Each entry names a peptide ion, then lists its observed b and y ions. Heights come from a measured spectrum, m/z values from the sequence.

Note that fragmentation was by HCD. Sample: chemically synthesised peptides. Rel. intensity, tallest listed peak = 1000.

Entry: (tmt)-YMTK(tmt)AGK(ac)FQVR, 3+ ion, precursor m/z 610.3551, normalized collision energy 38
175.119 = 1000 = y1;
274.187 = 110 = y2;
360.214 = 60 = y5 2+;
393.234 = 420 = b1;
402.246 = 70 = y3;
491.793 = 220 = b4 2+;
524.274 = 170 = b2;
527.312 = 160 = b5 2+;
549.314 = 150 = y4;
555.823 = 210 = b6 2+;
602.872 = 100 = y8 2+;
625.322 = 110 = b3;
640.875 = 990 = b7 2+;
653.396 = 230 = y9 2+;
714.410 = 440 = b8 2+;
718.916 = 310 = y10 2+;
719.420 = 290 = y5;
776.441 = 230 = y6;
778.439 = 350 = b9 2+;
827.973 = 300 = b10 2+;
847.478 = 230 = y7

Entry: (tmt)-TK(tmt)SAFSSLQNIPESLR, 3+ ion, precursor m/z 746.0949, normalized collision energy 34
175.119 = 320 = y1;
288.203 = 40 = y2;
301.169 = 60 = y5 2+;
331.218 = 60 = b1;
344.742 = 80 = b2 2+;
375.235 = 250 = y3;
388.258 = 140 = b3 2+;
423.776 = 300 = b4 2+;
497.310 = 320 = b5 2+;
504.278 = 60 = y4;
540.826 = 400 = b6 2+;
584.342 = 730 = b7 2+;
601.330 = 1000 = y5;
640.884 = 450 = b8 2+;
688.476 = 30 = b2;
704.914 = 680 = b9 2+;
714.414 = 230 = y6;
761.935 = 780 = b10 2+;
775.508 = 30 = b3;
818.477 = 190 = b11 2+;
828.457 = 420 = y7;
846.545 = 60 = b4;
931.525 = 20 = b13 2+;
953.533 = 70 = y15 2+;
956.516 = 340 = y8;
993.613 = 70 = b5;
1031.583 = 110 = b15 2+;
1069.600 = 130 = y9;
1080.645 = 70 = b6;
1156.632 = 150 = y10;
1167.677 = 110 = b7;
1243.664 = 180 = y11;
1280.761 = 80 = b8;
1390.733 = 120 = y12;
1408.820 = 40 = b9;
1461.770 = 40 = y13;
1522.863 = 50 = b10;
1548.802 = 60 = y14

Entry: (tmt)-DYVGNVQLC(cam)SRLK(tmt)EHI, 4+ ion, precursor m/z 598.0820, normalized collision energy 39
132.102 = 30 = y1;
269.161 = 130 = y2;
345.197 = 630 = b1;
508.260 = 1000 = b2;
556.343 = 130 = y7 2+;
607.329 = 520 = b3;
636.358 = 670 = y8 2+;
664.350 = 740 = b4;
692.900 = 910 = y9 2+;
756.930 = 600 = y10 2+;
778.393 = 960 = b5;
806.464 = 110 = y11 2+;
877.462 = 110 = b6;
1005.520 = 50 = b7

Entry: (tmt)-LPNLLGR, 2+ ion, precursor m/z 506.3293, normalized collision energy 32
175.119 = 210 = y1;
232.140 = 40 = y2;
335.206 = 10 = y6 2+;
343.254 = 580 = b1;
345.224 = 20 = y3;
458.309 = 20 = y4;
554.350 = 210 = b3;
572.352 = 20 = y5;
667.434 = 340 = b4;
669.404 = 1000 = y6;
780.518 = 190 = b5;
837.540 = 140 = b6

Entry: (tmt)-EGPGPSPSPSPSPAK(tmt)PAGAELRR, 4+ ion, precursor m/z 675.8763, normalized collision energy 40
175.119 = 400 = y1;
222.656 = 30 = y3 2+;
331.220 = 40 = y2;
359.213 = 150 = b1;
416.234 = 260 = b2;
435.251 = 40 = y8 2+;
444.304 = 50 = y3;
465.619 = 140 = y11 3+;
494.630 = 30 = y12 3+;
513.287 = 50 = b3;
526.981 = 220 = y13 3+;
555.991 = 60 = y14 3+;
570.308 = 1000 = b4;
588.342 = 110 = y15 3+;
613.880 = 40 = y9 2+;
617.353 = 30 = y16 3+;
644.384 = 10 = y5;
649.399 = 20 = y10 2+;
649.704 = 20 = y17 3+;
667.361 = 40 = b5;
697.925 = 280 = y11 2+;
701.405 = 20 = y6;
741.441 = 120 = y12 2+;
754.393 = 680 = b6;
772.442 = 20 = y7;
789.968 = 490 = y13 2+;
833.484 = 220 = y14 2+;
869.495 = 150 = y8;
882.010 = 440 = y15 2+;
916.501 = 30 = b15 2+;
925.526 = 140 = y16 2+;
938.478 = 210 = b8;
965.028 = 20 = b16 2+;
974.052 = 140 = y17 2+;
1017.568 = 40 = y18 2+;
1122.563 = 30 = b10;
1394.843 = 10 = y11

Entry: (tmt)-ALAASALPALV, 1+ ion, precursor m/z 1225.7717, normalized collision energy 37
231.170 = 50 = y2;
301.207 = 440 = b1;
399.260 = 60 = y4;
414.291 = 530 = b2;
485.328 = 620 = b3;
556.366 = 570 = b4;
643.398 = 1000 = b5;
714.435 = 670 = b6;
827.519 = 200 = b7;
995.609 = 10 = b9

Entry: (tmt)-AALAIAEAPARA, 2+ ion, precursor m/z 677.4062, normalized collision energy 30
246.156 = 40 = y2;
301.207 = 530 = b1;
317.193 = 10 = y3;
372.244 = 520 = b2;
414.246 = 250 = y4;
485.283 = 1000 = y5;
556.366 = 510 = b4;
614.326 = 110 = y6;
632.882 = 390 = b11 2+;
669.450 = 330 = b5;
685.363 = 240 = y7;
740.487 = 200 = b6;
798.447 = 180 = y8;
869.529 = 520 = b7;
940.567 = 220 = b8;
982.568 = 140 = y10;
1053.605 = 170 = y11;
1108.656 = 10 = b10

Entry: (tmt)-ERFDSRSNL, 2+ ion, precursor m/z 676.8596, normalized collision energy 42
132.102 = 30 = y1;
246.145 = 40 = y2;
359.213 = 160 = b1;
389.208 = 340 = b4 2+;
489.278 = 60 = y4;
497.757 = 60 = y8 2+;
510.775 = 140 = b6 2+;
554.291 = 110 = b7 2+;
576.310 = 1000 = y5;
611.312 = 210 = b8 2+;
662.382 = 40 = b3;
777.409 = 690 = b4;
838.405 = 70 = y7;
864.441 = 70 = b5

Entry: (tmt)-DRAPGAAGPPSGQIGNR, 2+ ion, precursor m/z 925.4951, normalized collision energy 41
175.119 = 417 = y1;
345.197 = 213 = b1;
346.183 = 102 = y3;
459.267 = 400 = y4;
463.246 = 140 = y9 2+;
501.298 = 294 = b2;
511.783 = 111 = b9 2+;
560.309 = 64 = b10 2+;
572.335 = 85 = b3;
603.825 = 68 = b11 2+;
632.336 = 55 = b12 2+;
644.347 = 51 = y6;
696.365 = 170 = b13 2+;
726.410 = 51 = b5;
731.379 = 34 = y7;
753.400 = 268 = y16 2+;
797.447 = 72 = b6;
828.432 = 85 = y8;
838.439 = 30 = b16 2+;
868.484 = 102 = b7;
925.485 = 1000 = y9;
982.506 = 149 = y10;
1053.544 = 98 = y11;
1124.581 = 47 = y12;
1181.602 = 77 = y13;
1263.664 = 55 = b12;
1278.655 = 400 = y14;
1349.692 = 153 = y15;
1391.723 = 38 = b13

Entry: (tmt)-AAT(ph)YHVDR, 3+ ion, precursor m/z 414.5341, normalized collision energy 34
175.119 = 510 = y1;
263.640 = 500 = y4 2+;
290.146 = 250 = y2;
301.207 = 190 = b1;
345.172 = 40 = y5 2+;
372.244 = 320 = b2;
389.214 = 1000 = y3;
427.194 = 10 = b5 2+;
526.273 = 440 = y4;
689.337 = 20 = y5